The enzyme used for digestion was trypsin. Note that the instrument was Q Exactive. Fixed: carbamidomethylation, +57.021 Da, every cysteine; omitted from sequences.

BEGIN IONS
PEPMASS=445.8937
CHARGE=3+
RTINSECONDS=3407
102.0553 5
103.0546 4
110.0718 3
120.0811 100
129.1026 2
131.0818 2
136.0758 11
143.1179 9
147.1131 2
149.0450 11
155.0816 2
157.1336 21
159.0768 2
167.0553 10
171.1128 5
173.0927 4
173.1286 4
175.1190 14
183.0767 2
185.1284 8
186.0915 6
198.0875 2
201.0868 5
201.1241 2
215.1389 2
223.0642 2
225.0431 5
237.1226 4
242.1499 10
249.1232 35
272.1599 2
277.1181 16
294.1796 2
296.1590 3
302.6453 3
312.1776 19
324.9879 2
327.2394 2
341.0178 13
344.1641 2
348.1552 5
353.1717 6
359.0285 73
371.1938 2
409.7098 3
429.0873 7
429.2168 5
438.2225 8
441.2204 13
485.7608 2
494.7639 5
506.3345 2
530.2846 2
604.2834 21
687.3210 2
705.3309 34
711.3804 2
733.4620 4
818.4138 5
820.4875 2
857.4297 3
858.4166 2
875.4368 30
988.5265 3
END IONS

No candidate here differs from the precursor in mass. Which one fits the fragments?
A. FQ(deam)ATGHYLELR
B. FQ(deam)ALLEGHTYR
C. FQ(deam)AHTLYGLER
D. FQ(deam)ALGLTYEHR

D
Matched ions (b and y): 6 for A, 8 for B, 6 for C and 16 for D.

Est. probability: 0.98
Peaks accounted for:
102.0553: imm E
110.0718: imm H
120.0811: imm F
136.0758: imm Y
143.1179: LG-CO internal
157.1336: AL-CO internal
171.1128: LG internal
173.0927: Q(deam)A-CO internal
175.1190: y1
185.1284: AL internal
201.0868: Q(deam)A internal
215.1389: LT internal
242.1499: ALG internal
249.1232: a2
272.1599: GLT internal
277.1181: b2
302.6453: y4 2+
312.1776: y2
344.1641: y5-H2O 2+
348.1552: b3
353.1717: y5 2+
371.1938: Q(deam)ALG internal
409.7098: y6 2+
429.2168: y7-H2O 2+
438.2225: y7 2+
441.2204: y3
485.7608: y8-H2O 2+
494.7639: y8 2+
530.2846: y9 2+
604.2834: y4
687.3210: y5-H2O
705.3309: y5
818.4138: y6
857.4297: y7-H2O
858.4166: y7-NH3
875.4368: y7
988.5265: y8